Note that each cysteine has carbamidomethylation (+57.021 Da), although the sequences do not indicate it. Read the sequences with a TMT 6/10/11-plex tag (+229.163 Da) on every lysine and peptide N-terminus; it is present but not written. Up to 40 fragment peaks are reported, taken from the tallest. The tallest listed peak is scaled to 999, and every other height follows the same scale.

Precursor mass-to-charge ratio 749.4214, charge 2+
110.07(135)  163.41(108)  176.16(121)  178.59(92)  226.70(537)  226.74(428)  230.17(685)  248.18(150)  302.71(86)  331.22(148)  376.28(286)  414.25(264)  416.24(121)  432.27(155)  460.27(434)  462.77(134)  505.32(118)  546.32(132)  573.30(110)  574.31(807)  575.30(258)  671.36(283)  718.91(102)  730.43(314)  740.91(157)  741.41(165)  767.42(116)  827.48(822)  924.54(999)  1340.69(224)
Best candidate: TENPPPQEK
Probability correct: 0.90
Calculated mass: 1496.8241 Da; Explained intensity: 73%; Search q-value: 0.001; Neutral mass: 1496.828 Da
Explained peaks:
tag ion: 230.17
b1: 331.22
y1: 376.28
y5^2: 414.25
a2: 432.27
b2: 460.27
y6^2: 462.77
y2: 505.32
a3: 546.32
b3: 574.31
y8-H2O^2: 575.30
b4: 671.36
y4: 730.43
precursor-NH3^2: 740.91
precursor-NH3^2 isotope: 741.41
y5: 827.48
y6: 924.54

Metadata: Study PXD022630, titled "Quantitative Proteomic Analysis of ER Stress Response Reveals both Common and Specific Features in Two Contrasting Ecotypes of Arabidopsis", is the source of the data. Sample organism: Arabidopsis thaliana. Experimental condition: material: whole seedlings. Digestion enzyme: trypsin. The instrument was Q Exactive, and the fragmentation method was HCD.